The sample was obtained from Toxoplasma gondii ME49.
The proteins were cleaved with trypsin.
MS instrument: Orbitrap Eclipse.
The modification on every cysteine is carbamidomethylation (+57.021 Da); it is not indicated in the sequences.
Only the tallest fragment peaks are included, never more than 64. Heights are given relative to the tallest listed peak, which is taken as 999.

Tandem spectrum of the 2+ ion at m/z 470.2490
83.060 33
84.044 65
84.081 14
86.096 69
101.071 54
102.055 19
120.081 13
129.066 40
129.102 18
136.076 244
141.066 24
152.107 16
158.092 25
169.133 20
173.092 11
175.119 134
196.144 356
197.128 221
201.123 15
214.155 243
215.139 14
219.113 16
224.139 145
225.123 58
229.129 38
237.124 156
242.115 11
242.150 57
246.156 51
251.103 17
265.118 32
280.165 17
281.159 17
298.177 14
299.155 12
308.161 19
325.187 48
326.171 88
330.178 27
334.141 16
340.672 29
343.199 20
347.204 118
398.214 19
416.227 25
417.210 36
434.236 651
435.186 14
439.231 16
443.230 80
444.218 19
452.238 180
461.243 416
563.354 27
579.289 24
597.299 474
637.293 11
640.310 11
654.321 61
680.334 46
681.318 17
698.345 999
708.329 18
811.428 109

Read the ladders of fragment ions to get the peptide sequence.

A neutral mass of 938.483 Da follows from the precursor at m/z 470.2490 with charge 2+.

From the C-terminus, the y series, with water plus one proton (19.018) as its origin:
y1 175.119: +156.101 = R
y2 246.156: +71.037 = A
y3 347.204: +101.048 = T
y4 434.236: +87.032 = S
y5 597.299: +163.063 = Y
y6 698.345: +101.046 = T
y7 811.428: +113.083 = L/I
Going from the last y ion to the whole peptide (MH+): 128.06 = Q

b series, read from the N-terminus, beginning at a proton (1.007):
b2 242.150: +241.143 = a gap, perhaps L/I + Q
b3 343.199: +101.049 = T

The sequence assigned to this spectrum is QLTYSTAR, and its computed mass is 938.482 Da. The ladders do not distinguish L from I.

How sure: confident, 99%
Peak assignments:
698.345: y6
434.236: y4
597.299: y5
461.243: precursor-H2O^2+
136.076: imm(Y)
214.155: a2
197.128: internal-LT-H2O
237.124: internal-TY-CO
224.139: b2-H2O
175.119: y1
347.204: y3
811.428: y7
326.171: b3-NH3
86.096: imm(L/I)
84.044: imm(Q-NH3)
225.123: b2-NH3
242.150: b2
101.071: a1
246.156: y2
325.187: b3-H2O
680.334: y6-H2O
229.129: y2-NH3
417.210: y4-NH3
265.118: internal-TY
340.672: y6-H2O^2+
330.178: y3-NH3
158.092: y1-NH3
416.227: y4-H2O
579.289: y5-H2O
343.199: b3
681.318: y6-NH3
251.103: internal-YS
215.139: internal-LT
299.155: y5^2+
173.092: internal-TA